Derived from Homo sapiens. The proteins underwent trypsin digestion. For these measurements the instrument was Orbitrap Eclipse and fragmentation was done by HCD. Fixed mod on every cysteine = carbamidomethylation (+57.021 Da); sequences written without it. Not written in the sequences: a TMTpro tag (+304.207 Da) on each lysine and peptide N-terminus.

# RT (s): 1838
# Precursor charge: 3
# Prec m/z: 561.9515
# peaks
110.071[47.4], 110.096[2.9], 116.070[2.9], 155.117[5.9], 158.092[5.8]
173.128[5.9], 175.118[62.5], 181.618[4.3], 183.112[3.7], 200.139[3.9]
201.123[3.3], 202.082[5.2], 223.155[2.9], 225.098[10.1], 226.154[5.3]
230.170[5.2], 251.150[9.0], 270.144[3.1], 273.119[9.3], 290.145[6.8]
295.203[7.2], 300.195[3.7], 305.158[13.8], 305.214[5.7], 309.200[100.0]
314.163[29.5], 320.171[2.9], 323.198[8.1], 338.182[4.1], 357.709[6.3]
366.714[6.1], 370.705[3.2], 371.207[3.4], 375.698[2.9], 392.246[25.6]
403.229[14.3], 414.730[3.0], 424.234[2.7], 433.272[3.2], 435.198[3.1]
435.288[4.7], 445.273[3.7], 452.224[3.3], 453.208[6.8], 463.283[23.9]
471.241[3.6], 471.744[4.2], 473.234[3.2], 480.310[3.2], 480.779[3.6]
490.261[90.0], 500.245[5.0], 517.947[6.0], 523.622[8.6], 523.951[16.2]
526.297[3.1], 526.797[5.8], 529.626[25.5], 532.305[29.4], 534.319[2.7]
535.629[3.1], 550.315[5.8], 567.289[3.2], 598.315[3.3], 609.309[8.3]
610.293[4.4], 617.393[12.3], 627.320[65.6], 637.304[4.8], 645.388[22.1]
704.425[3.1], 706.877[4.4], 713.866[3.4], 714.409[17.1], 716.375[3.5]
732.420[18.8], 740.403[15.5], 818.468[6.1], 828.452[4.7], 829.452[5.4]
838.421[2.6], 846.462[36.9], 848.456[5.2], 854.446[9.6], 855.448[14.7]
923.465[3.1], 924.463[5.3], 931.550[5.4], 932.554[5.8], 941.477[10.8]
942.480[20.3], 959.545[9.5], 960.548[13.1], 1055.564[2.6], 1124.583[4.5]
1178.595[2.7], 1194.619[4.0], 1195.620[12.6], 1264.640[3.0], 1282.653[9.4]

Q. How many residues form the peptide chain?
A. Peptide length = 12 residues.

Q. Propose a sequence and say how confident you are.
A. SAS[+79.9663]LSNLHSLDR
Probability: 98%

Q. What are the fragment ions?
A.
110.071,immonium H
158.092,y1-NH3
173.128,int(LS-CO)
175.118,y1
183.112,int(LS-H2O)
201.123,int(LS)
202.082,int(SN)
223.155,int(LH-CO)
225.098,int(HS)
251.150,int(LH)
273.119,y2-NH3
290.145,y2
305.158,y5-H2O^2
305.214,whole tag
314.163,y5^2
320.171,int(LHS-H2O)
338.182,int(LHS)
370.705,y6^2
392.246,b1
403.229,y3
435.288,a2
445.273,b2-H2O
452.224,int(SNLH)
453.208,int(HSLD)
463.283,b2
471.241,y8^2
471.744,y8^2 M+1
473.234,y4-NH3
490.261,y4
532.305,b3-H3PO4
609.309,y5-H2O
610.293,y5-NH3
627.320,y5
645.388,b4-H3PO4
732.420,b5-H3PO4
740.403,y6
846.462,b6-H3PO4
854.446,y7
923.465,y8-H2O
941.477,y8
959.545,b7-H3PO4
1194.619,y11-H3PO4

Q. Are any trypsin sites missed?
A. Missed cleavages: none.

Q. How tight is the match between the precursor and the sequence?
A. Calculated m/z: 561.9511; error: +0.8 ppm.